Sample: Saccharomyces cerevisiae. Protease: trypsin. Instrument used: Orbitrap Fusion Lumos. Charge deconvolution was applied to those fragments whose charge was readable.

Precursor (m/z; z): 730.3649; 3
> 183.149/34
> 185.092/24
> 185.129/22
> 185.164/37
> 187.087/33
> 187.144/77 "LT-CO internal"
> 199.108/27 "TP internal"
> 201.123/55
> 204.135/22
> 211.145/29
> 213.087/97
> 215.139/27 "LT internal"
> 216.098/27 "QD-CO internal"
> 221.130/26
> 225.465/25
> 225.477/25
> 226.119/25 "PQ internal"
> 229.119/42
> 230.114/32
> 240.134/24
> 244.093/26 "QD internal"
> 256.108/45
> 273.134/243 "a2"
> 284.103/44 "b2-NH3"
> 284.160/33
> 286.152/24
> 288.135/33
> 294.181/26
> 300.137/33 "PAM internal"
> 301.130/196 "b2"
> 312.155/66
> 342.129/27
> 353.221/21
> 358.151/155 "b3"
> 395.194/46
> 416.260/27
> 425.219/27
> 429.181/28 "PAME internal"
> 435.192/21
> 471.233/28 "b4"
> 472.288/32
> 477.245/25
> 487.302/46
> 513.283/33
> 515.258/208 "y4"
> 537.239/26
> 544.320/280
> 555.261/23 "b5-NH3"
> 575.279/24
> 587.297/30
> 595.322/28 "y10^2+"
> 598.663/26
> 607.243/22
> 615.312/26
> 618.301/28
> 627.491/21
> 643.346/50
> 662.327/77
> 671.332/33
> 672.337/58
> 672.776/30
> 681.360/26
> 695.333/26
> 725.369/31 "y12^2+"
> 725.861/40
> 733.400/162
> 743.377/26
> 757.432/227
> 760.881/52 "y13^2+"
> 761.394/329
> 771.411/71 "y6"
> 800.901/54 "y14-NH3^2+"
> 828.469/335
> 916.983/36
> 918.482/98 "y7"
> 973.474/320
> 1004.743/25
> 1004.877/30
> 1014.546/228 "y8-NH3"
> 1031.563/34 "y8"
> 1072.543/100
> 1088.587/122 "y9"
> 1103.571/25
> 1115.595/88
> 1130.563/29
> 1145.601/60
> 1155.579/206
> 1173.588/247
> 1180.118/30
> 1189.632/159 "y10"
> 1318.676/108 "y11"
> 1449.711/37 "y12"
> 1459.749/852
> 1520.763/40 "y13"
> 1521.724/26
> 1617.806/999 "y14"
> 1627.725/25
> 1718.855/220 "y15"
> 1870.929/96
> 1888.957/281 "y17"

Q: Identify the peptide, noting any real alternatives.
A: NWGLTPAMETGLFQKPQDR
Estimated probability: 0.99

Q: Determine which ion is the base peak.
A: The identity of the m/z 1617.806 peak is y14: the last 14 residues (PAMETGLFQKPQDR), charge 1+.